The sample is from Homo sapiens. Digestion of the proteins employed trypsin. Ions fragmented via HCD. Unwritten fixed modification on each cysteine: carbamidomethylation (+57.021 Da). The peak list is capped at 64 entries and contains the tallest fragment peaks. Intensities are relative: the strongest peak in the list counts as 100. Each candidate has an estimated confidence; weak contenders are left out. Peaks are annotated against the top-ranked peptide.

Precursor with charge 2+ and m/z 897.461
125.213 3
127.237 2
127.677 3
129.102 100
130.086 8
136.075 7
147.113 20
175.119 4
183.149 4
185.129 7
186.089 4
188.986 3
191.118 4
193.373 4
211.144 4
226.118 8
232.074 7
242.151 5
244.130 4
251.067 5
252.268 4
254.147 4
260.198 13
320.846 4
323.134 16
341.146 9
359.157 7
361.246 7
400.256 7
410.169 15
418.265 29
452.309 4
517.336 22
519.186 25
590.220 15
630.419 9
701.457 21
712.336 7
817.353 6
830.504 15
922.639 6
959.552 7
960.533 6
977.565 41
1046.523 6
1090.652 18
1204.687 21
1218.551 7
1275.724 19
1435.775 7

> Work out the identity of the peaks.
147.11 [y_1 +K] | 260.20 [y_2 +L] | 361.25 [y_3 +T] | 418.27 [y_4 +G] | 517.34 [y_5 +V] | 630.42 [y_6 +L] | 701.46 [y_7 +A] | 830.50 [y_8 +E] | 977.57 [y_9 +F] | 1090.65 [y_10 +L] | 1204.69 [y_11 +N] | 1275.72 [y_12 +A] | 1435.78 [y_13 +C] | 359.16 [b_3 +DDK] | 519.19 [b_4 +C] | 590.22 [b_5 +A] | 817.35 [b_7 +NL] | 129.10 [y_1-H2O] | 130.09 [y_1-NH3] | 400.26 [y_4-H2O] | 959.55 [y_9-H2O] | 960.53 [y_9-NH3] | 341.15 [b_3-H2O] | 185.13 [internal AL] | 186.09 [internal AN] | 232.07 [internal CA] | 244.13 [internal DK]

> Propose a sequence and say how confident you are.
{"DDKCANLFEALVGTLK": "near certain, 99%"}

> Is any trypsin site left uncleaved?
1: after K3.

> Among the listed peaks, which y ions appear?
y1, y2, y3, y4, y5, y6, y7, y8, y9, y10, y11, y12 and y13.

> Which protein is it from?
Costars family protein ABRACL (ABRACL, Q9P1F3), residues 36 to 51.

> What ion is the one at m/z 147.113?
At m/z 147.113: y_1, corresponding to the last residue (K), charge 1+.